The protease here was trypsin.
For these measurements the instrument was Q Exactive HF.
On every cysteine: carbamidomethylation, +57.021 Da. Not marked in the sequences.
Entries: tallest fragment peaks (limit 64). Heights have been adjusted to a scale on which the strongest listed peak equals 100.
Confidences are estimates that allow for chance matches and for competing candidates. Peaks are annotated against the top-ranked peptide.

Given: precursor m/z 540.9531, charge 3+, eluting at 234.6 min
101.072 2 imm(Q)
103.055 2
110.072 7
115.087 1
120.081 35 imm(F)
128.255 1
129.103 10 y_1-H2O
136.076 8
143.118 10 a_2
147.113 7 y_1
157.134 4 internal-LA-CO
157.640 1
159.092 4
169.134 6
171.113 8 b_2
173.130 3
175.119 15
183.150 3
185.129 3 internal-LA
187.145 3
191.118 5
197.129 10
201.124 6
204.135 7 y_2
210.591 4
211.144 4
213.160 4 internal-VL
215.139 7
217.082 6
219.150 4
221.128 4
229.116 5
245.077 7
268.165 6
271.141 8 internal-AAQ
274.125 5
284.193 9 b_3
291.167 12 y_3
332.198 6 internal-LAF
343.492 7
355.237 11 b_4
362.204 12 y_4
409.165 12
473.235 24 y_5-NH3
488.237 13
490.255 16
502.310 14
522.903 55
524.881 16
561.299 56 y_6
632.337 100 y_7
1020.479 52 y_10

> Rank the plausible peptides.
AVLAFVDCLAAQASGK [0.99]

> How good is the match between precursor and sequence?
With a calculated m/z of 540.9520, the error comes to +2.1 ppm.

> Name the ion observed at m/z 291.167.
The peak at m/z 291.167 is y_3: the last 3 residues (SGK), charge 1+.

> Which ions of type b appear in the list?
b2, b3 and b4.